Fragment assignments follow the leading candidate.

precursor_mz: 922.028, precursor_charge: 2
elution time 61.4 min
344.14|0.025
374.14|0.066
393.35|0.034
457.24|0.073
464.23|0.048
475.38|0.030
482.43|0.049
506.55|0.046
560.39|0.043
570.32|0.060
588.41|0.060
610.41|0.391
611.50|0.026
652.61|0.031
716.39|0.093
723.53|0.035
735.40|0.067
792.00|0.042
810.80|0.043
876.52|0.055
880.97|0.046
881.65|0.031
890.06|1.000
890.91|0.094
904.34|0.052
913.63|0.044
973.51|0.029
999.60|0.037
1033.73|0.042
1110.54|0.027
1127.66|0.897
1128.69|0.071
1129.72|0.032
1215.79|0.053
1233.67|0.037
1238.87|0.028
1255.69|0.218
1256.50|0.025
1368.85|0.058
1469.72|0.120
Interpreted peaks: {"y5": 610.41, "y6": 723.53, "y8": 973.51, "y10": 1127.66, "y11": 1255.69, "y12": 1368.85, "y13": 1469.72, "y13^2+": 735.40, "y14^2+": 792.00, "b3": 374.14, "b4": 475.38, "b5": 588.41, "b6": 716.39, "b11": 1233.67, "y10-NH3": 1110.54, "b4-H2O": 457.24, "b5-H2O": 570.32, "b11-H2O": 1215.79, "a5": 560.39, "y5 isotope": 611.50, "y10 isotope": 1128.69, "y11 isotope": 1256.50}
Top candidate: M(ox)IITLQPGYSIPPLRK (prob. 99%)
Mods: oxidation on M1
Formula: C85H143N21O22S
Monoisotopic mass: 1842.0437 Da
Share of listed intensity explained: 59%
Backbone bonds with an ion: 8 of 15
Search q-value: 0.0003
Neutral mass: 1842.041 Da
Residues the ladder does not order: M1-I2, P7-G8, Y9-S10, P12-K16

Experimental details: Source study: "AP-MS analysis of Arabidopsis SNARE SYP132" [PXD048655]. The sample was obtained from Arabidopsis thaliana. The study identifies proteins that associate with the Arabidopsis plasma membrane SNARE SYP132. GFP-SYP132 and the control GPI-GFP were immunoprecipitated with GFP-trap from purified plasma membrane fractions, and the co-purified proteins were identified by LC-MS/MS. Plasma membrane fractions; GFP-trap co-immunoprecipitation; FASP tryptic digestion; nanoLC on a 50 cm C18 PepMap column with a 135 min gradient; Orbitrap Elite positive mode, top-3 CID/HCD data-dependent MS2. Experimental condition: material: plasma membrane fraction, GFP-trap co-immunoprecipitate. Digestion enzyme: trypsin. The instrument in this experiment was LTQ Orbitrap Elite; ions were fragmented by CID. Fragments were measured at unit resolution, so match them within 0.5 m/z.